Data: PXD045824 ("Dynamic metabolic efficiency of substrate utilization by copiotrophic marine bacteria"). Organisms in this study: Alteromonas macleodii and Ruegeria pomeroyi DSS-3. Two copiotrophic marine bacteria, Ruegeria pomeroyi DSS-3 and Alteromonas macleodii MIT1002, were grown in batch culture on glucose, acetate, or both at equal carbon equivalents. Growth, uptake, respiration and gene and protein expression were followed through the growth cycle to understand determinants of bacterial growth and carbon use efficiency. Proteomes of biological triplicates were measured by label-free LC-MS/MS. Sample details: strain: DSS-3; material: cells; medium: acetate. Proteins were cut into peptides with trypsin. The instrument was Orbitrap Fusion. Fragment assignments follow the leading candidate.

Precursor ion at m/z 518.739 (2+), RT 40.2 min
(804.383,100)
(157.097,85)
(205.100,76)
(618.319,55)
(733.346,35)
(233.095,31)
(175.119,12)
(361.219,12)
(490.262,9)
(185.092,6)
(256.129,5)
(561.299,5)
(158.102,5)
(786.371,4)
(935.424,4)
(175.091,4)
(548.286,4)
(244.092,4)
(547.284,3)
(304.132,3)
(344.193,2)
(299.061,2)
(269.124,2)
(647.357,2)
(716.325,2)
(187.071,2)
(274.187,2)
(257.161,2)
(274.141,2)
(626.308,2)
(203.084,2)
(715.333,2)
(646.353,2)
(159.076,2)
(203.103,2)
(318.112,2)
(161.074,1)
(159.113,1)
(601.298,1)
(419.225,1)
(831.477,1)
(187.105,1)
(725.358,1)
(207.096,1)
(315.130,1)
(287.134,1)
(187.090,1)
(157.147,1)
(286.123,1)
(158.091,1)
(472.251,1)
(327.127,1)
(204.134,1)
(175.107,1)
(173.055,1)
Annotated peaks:
- y1, 175.119
- y2, 274.187
- y3, 361.219
- y4, 490.262
- y5, 561.299
- y6, 618.319
- y7, 733.346
- y8, 804.383
- y9, 935.424
- b2, 233.095
- b3, 304.132
- y1-NH3, 158.091
- y2-NH3, 257.161
- y3-NH3, 344.193
- y4-H2O, 472.251
- y6-NH3, 601.298
- y7-H2O, 715.333
- y7-NH3, 716.325
- y8-H2O, 786.371
- b3-H2O, 286.123
- a2, 205.100
- int. AD-CO, 159.076
- int. SV-CO, 159.113
- int. DG, 173.055
- int. MA-CO, 175.091
- int. AD, 187.071
- int. SV, 187.105
- int. MA, 203.084
- int. ADG, 244.092
- int. ADGA, 315.130
- int. MAD, 318.112
Top hit: TMADGAESVR
Chance of being right: 99%
Formula: C40H69N13O17S
Backbone bonds with an ion: 9 of 9
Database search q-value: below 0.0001
From protein: Cytosine deaminase, putative (SPO2806, Q5LPP2)
Protein positions: 185-194
Species: Ruegeria pomeroyi
Neutral mass: 1035.463 Da
Order not shown by the fragments: none